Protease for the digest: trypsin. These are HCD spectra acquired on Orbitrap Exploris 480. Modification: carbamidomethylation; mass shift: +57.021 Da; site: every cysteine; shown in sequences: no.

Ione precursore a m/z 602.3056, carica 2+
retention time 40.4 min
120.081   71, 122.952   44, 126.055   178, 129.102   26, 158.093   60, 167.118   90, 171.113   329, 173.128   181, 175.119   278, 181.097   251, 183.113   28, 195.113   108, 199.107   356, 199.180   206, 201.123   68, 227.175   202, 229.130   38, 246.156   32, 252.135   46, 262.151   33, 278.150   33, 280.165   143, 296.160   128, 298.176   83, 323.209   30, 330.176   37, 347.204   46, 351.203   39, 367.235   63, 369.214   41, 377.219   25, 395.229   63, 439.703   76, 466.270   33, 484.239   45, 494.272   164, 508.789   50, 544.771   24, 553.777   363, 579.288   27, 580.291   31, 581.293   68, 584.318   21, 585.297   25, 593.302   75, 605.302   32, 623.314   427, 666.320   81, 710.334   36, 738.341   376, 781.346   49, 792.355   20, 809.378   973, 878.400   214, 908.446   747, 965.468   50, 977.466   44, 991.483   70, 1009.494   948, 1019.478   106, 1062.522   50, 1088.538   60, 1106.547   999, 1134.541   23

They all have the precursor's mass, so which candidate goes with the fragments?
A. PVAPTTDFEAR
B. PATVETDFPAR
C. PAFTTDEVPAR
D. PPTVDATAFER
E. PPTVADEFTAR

E, i.e. PPTVADEFTAR.

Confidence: high
Ion assignments:
1106.547 → y10
809.378 → y7
1009.494 → y9
908.446 → y8
623.314 → y5
738.341 → y6
553.777 → y10^2
199.107 → internal-PT
171.113 → internal-VA
175.119 → y1
181.097 → internal-PT-H2O
173.128 → internal-TV-CO
494.272 → y4
280.165 → internal-PTV-H2O
296.160 → b3
195.113 → b2
167.118 → a2
298.176 → internal-PTV
593.302 → prec-H2O^2
120.081 → immonium F
991.483 → y9-H2O
581.293 → b6
201.123 → internal-TV
395.229 → b4
367.235 → a4
1088.538 → y10-H2O
158.093 → y1-NH3
347.204 → y3
484.239 → internal-PTVAD
369.214 → internal-PTVA
229.130 → y2-NH3
330.176 → y3-NH3
710.334 → b7
466.270 → b5
278.150 → b3-H2O
246.156 → y2
605.302 → y5-H2O
183.113 → internal-TV-H2O
377.219 → b4-H2O
544.771 → y10-H2O^2
792.355 → y7-NH3